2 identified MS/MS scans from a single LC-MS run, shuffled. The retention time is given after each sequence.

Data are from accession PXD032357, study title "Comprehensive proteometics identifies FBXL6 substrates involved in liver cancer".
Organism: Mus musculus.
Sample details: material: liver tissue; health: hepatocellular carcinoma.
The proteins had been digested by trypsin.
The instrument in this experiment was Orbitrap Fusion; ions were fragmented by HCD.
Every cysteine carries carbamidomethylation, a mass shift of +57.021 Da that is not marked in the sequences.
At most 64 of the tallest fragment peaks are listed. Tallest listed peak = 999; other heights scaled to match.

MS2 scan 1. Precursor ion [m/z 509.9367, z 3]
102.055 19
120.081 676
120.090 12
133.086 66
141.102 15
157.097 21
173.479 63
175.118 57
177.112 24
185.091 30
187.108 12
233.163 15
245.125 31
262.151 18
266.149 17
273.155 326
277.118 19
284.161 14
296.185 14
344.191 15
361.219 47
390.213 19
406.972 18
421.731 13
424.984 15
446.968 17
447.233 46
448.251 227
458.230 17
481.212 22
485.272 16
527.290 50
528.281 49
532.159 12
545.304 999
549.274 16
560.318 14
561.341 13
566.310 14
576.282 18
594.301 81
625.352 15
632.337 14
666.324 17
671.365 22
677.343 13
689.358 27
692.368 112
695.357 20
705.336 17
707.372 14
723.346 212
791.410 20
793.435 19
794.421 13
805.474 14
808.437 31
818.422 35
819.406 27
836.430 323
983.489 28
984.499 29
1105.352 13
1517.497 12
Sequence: K(gg)GFFELFPSVSR (confidence 0.99)
What each peak is: 102.06 [immonium E], 120.08 [immonium F], 157.10 [internal PS-CO], 175.12 [y1], 185.09 [internal PS], 187.11 [internal SV], 245.13 [y2-NH3], 262.15 [y2], 266.15 [internal PSV-H2O], 273.16 [y5^2], 277.12 [internal FE], 284.16 [internal PSV], 344.19 [y3-NH3], 361.22 [y3], 447.23 [b3], 448.25 [y4], 527.29 [y5-H2O], 528.28 [y5-NH3], 545.30 [y5], 566.31 [a4], 594.30 [b4], 677.34 [b11^2], 692.37 [y6], 705.34 [b5-H2O], 723.35 [b5], 808.44 [a6], 818.42 [b6-H2O], 819.41 [b6-NH3], 836.43 [b6], 983.49 [b7], 984.50 [b7+i]
Eluted at 36.0 min

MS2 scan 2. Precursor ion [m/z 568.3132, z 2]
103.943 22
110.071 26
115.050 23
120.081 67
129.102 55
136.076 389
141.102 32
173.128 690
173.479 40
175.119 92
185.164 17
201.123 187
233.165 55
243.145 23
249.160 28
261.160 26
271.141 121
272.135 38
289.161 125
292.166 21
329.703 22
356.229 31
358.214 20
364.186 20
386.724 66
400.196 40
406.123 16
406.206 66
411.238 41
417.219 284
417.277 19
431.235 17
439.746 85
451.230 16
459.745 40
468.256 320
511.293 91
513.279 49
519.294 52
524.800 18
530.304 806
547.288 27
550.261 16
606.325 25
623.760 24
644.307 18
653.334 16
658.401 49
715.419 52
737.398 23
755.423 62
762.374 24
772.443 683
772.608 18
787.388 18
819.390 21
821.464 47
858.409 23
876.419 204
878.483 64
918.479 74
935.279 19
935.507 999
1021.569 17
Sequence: SLYK(gg)LQNR (confidence 0.99)
What each peak is: 136.08 [immonium Y], 173.13 [a2], 175.12 [y1], 201.12 [b2], 272.14 [y2-NH3], 289.16 [y2], 356.23 [internal K(gg)L], 364.19 [b3], 386.72 [y5^2], 400.20 [y3-NH3], 406.21 [internal YK(gg)], 417.22 [y3], 459.75 [y6-NH3^2], 468.26 [y6^2], 513.28 [y4-NH3], 519.29 [internal LYK(gg)], 524.80 [y7^2], 530.30 [y4], 606.33 [b4], 755.42 [y5-NH3], 772.44 [y5], 918.48 [y6-NH3], 935.51 [y6]
Eluted at 8.4 min